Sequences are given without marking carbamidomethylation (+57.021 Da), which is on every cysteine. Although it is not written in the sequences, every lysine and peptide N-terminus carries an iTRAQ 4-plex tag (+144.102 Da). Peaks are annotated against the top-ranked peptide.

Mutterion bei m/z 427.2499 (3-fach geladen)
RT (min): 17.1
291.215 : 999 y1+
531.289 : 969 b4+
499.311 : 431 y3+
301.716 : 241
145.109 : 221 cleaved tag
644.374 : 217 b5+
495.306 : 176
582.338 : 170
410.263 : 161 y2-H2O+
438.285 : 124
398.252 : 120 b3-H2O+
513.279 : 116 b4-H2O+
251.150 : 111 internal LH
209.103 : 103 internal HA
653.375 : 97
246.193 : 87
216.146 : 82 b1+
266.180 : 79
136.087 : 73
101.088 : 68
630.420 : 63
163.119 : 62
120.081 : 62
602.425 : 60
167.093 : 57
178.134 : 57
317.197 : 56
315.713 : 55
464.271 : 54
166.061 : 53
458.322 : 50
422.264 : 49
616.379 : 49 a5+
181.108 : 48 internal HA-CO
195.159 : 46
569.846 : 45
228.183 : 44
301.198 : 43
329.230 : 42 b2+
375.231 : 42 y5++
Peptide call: ALSDLHAHK
Match confidence: high
PTMs: only the fixed ones | Error: -0.7 ppm | Explained intensity: 65% | Bonds covered: 6 of 8 | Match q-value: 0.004 | Protein match: Hemoglobin subunit alpha (HBA1, P69905) | Location: 83-91 | Cleavage: one end was not made by the enzyme | Residues whose order the peaks leave open: S3-D4, A7-H8

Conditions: Source organism: Homo sapiens. Conditions of this sample: material: brain vessel tissue; groups in itraq mix: control and three intracranial aneurysm subgroups (pooled). Proteins were digested with trypsin. The mass spectrometer used was LTQ Orbitrap, with HCD as the fragmentation method.